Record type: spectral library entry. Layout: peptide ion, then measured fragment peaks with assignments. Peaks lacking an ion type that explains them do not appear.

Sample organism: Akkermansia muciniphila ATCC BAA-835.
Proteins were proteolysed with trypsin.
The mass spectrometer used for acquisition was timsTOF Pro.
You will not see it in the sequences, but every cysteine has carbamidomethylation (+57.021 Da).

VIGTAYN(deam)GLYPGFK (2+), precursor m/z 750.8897
[286.1392,5] internal N(deam)GL
[371.2284,7] b4
[393.1742,7] internal GTAY
[414.2714,17] a5
[424.2544,37] b5-18
[442.2644,26] b5
[448.2531,100] y4
[530.2544,19] y9^2+
[611.3087,26] y5
[635.8019,15] y12-18^2+
[692.8449,7] y13-17^2+
[741.8846,17] parent-18^2+
[742.3849,28] parent-17^2+
[781.4193,22] y7
[890.4613,9] b9
[896.4524,78] y8
[1042.4904,6] y9-17
[1059.5089,70] y9
[1130.5396,20] y10
[1231.5685,6] y11
[1288.6134,15] y12
[1401.6930,42] y13
[1500.7568,44] parent
Reliability: secure, 99%

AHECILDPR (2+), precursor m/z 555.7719
[209.1068,9] b2
[255.1449,8] y2-17
[272.1721,100] y2
[338.1415,17] b3
[387.2040,2] y3
[498.1740,23] b4
[500.2816,5] y4
[502.2332,5] internal CILD
[520.2495,13] y8^2+
[546.7637,5] parent-18^2+
[611.2599,19] b5
[613.3625,4] y5
[706.3292,6] b6-18
[724.3385,7] b6
[773.3927,13] y6
[839.3735,66] b7
[902.4377,35] y7
[1110.5294,36] parent
Reliability: secure, 99%

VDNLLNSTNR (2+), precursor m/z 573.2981
[215.1015,4] b2
[289.1600,4] y2
[311.1359,6] b3-18
[329.1439,29] b3
[343.1588,7] internal DNL
[372.1983,2] y3-18
[390.2094,10] y3
[414.2307,16] a4
[442.2276,17] b4
[466.2509,3] y8^2+
[466.7484,4] y8^2+ isotope
[477.2393,25] y4
[527.3171,10] a5
[555.3056,10] b5
[564.7889,5] parent-17^2+
[591.2813,98] y5
[669.3488,4] b6
[687.3342,5] y6-17
[704.3646,100] y6
[817.4510,19] y7
[931.4907,19] y8
[1046.5238,8] y9
[1145.5841,24] parent
Reliability: secure, 99%

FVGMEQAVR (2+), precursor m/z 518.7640
[219.1489,7] a2
[247.1442,3] b2
[274.1881,1] y2
[304.1659,3] b3
[345.2214,6] y3
[473.2804,7] y4
[602.3214,16] y5
[733.3635,6] y6
[790.3837,100] y7
[889.4513,16] y8
Reliability: secure, 99%